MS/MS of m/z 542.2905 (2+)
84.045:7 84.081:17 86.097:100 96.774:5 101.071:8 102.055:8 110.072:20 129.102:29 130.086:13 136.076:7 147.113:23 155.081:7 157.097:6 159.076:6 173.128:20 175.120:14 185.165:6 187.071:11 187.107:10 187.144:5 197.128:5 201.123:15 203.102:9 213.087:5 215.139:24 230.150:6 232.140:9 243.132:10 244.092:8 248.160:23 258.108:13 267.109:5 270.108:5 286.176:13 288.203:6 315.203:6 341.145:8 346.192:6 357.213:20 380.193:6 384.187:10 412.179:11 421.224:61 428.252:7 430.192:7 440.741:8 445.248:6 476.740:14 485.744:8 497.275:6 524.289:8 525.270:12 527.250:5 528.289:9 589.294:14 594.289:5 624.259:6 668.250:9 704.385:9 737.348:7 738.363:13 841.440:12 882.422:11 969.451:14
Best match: LEHEDLVTK
ID confidence: 99%
Modifications: none
Calculated monoisotopic mass: 1082.5608 Da
Error: +5.2 ppm
Explained intensity: 56%
Bond coverage: 7 of 8
Precursor neutral mass: 1082.566 Da
Order not shown by the fragments: E4-D5
Explained peaks: [(84.045, "imm. E-H2O"), (84.081, "imm. K-NH3"), (86.097, "imm. L/I"), (102.055, "imm. E"), (110.072, "imm. H"), (129.102, "y1-H2O"), (130.086, "y1-NH3"), (147.113, "y1"), (173.128, "int VT-CO"), (201.123, "int VT"), (215.139, "a2"), (230.150, "y2-H2O"), (243.132, "b2"), (248.160, "y2"), (267.109, "int EH"), (380.193, "b3"), (421.224, "y7++"), (476.740, "y8-H2O++"), (485.744, "y8++"), (624.259, "b5"), (704.385, "y6"), (737.348, "b6"), (841.440, "y7")]

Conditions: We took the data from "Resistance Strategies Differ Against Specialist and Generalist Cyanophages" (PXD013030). Sample details: organism: Synechococcus; treatment: cyanophage infection. Digestion was done with trypsin. Recorded with HCD fragmentation (instrument: Q Exactive).